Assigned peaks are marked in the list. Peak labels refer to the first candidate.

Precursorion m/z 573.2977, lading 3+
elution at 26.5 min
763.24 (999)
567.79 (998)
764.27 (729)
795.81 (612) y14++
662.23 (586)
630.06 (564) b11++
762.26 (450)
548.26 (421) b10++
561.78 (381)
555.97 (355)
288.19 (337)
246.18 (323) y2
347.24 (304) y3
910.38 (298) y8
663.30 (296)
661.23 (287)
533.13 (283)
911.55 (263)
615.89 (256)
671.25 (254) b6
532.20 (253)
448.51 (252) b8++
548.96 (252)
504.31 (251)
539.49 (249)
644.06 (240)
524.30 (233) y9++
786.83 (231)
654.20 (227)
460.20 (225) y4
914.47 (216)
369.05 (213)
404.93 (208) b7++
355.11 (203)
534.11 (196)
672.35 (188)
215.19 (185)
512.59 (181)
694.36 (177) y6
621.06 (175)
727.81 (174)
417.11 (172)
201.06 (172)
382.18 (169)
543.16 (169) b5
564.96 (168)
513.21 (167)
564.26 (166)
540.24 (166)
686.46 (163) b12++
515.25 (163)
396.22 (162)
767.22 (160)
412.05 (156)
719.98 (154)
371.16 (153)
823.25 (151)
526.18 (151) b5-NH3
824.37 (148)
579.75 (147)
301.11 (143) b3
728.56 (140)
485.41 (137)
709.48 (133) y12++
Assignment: KGDIEQHSEAYLTVK [0.99]
PTMs: none; Chemical formula: C75H120N20O26; Theoretical neutral mass: 1716.8683 Da; Error: +1.7 ppm; Intensity explained: 27%; Bonds covered: 11 of 14; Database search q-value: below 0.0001; Source protein: Toxin YokI (yokI, O31998); Position in protein: 218-232; Organism: Bacillus subtilis; Precursor neutral mass: 1716.871 Da

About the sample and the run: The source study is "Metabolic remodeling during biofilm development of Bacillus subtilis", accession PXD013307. Sample from Bacillus subtilis subsp. subtilis NCIB 3610 = ATCC 6051 = DSM 10. Sample conditions: strain: NCIB 3610; material: pellicle biofilm cells; time: 32 h. The proteins had been digested by trypsin. Ions fragmented via HCD. The fragment scans are low resolution (about ±0.5 m/z).